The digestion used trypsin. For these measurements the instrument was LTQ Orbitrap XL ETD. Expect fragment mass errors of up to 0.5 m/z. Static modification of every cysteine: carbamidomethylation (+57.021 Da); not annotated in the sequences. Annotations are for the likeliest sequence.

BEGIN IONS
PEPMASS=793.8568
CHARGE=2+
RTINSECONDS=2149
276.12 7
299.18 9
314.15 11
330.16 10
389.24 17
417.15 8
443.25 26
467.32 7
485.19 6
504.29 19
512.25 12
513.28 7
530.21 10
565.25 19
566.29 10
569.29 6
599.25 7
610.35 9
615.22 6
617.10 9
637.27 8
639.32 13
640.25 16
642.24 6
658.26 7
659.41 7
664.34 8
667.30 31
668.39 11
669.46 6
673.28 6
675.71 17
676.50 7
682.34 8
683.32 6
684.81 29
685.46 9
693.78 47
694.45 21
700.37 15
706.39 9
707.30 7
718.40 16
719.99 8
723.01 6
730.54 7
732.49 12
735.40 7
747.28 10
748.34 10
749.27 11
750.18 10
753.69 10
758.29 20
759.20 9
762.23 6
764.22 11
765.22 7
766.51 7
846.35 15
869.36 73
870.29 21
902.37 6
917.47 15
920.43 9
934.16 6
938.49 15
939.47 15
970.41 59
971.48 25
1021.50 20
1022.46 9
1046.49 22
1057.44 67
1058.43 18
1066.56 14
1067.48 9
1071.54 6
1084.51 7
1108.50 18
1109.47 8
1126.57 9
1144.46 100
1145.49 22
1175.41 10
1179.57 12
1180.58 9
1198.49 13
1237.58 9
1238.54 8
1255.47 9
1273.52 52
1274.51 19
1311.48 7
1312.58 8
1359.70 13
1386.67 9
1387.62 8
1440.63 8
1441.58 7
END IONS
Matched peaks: 276.12 [y(2) +EK], 389.24 [y(3) +I], 504.29 [y(4) +D], 667.30 [y(5) +Y], 869.36 [y(7) +SD], 970.41 [y(8) +T], 1057.44 [y(9) +S], 1144.46 [y(10) +S], 1273.52 [y(11) +E], 637.27 [y(11)++], 1386.67 [y(12) +I], 693.78 [y(12)++], 758.29 [y(13)++ +E], 314.15 [b(3) +AEI], 443.25 [b(4) +E], 530.21 [b(5) +S], 718.40 [b(7) +ST], 920.43 [b(9) +SD], 1198.49 [b(11) +YD], 1311.48 [b(12) +I], 1440.63 [b(13) +E], 1255.47 [y(11)-H2O], 512.25 [b(5)-H2O], 599.25 [b(6)-H2O], 700.37 [b(7)-H2O], 902.37 [b(9)-H2O], 668.39 [y(5) M+1], 870.29 [y(7) M+1], 971.48 [y(8) M+1], 1058.43 [y(9) M+1], 1145.49 [y(10) M+1], 1274.51 [y(11) M+1], 1387.62 [y(12) M+1], 1441.58 [b(13) M+1]
First choice: AEIESSTSDYDIEK
ID confidence: firm
PTMs: none
Elemental formula: C66H103N15O30
Monoisotopic mass: 1585.6995 Da
Mass error: -0.3 ppm
Share of listed intensity explained: 54%
Backbone bonds with an ion: 12 of 13
Stretches of unproven order: S8-D9